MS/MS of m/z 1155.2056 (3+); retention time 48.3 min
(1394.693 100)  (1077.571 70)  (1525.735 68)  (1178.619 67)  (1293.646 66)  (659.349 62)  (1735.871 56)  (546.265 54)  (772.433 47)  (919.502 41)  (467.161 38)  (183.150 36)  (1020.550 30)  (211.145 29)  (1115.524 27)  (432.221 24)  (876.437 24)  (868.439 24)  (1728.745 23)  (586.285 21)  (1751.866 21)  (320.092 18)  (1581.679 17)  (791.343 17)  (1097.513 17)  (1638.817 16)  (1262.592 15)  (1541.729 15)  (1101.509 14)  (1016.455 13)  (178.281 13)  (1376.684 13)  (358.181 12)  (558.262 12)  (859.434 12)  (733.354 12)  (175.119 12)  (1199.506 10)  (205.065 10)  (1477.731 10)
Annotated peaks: 1394.693 is y13, 1077.571 is y10, 1525.735 is y14, 1178.619 is y11, 1293.646 is y12, 659.349 is y6, 1735.871 is y16, 546.265 is y5, 772.433 is y7, 919.502 is y8, 467.161 is internal-FM[Oxidation]GD, 183.150 is internal-PI-CO, 1020.550 is y9, 211.145 is internal-PI, 1115.524 is b10, 432.221 is y4, 868.439 is y16²⁺, 1728.745 is b15, 320.092 is internal-M[Oxidation]GD, 1581.679 is b14, 791.343 is b14²⁺, 1097.513 is b10-H2O, 1638.817 is y15, 1262.592 is b11, 1101.509 is y20²⁺, 1016.455 is b9, 1376.684 is y13-H2O, 558.262 is b10²⁺, 859.434 is y16-H2O²⁺, 175.119 is y1, 205.065 is internal-M[Oxidation]G
Candidate sequences:
  ETGEVKDQEVFM[Oxidation]GDFPIMTDTGTFIINGAER [99%]
Chemical formula: C150H231N37O53S2
Monoisotopic mass: 3462.5959 Da
Error: -0.3 ppm
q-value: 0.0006
Measured neutral mass: 3462.595 Da
Order not fixed by the main ion series: E1-E9, M12-D14, G28-E30

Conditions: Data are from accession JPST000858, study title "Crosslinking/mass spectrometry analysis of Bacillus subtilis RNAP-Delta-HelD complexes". Sulfo-SDA photo-crosslinking, SDS-PAGE band excision, in-gel digestion, StageTip desalting; 10% injected directly, 90% SEC-fractionated (Superdex Peptide); C18 nanoLC, Orbitrap Fusion Lumos DDA, HCD, charge 3-7+. Conditions of this sample: organism: Bacillus subtilis; material: purified RNA polymerase complex; genotype: RNAP from helD and rpoE (delta) deletion strain; treatment: delta and HelD added; extract: SEC-enriched crosslinked peptides; fraction: SEC fraction 5. Enzyme used for proteolysis: trypsin. Spectrometer: Orbitrap Fusion Lumos.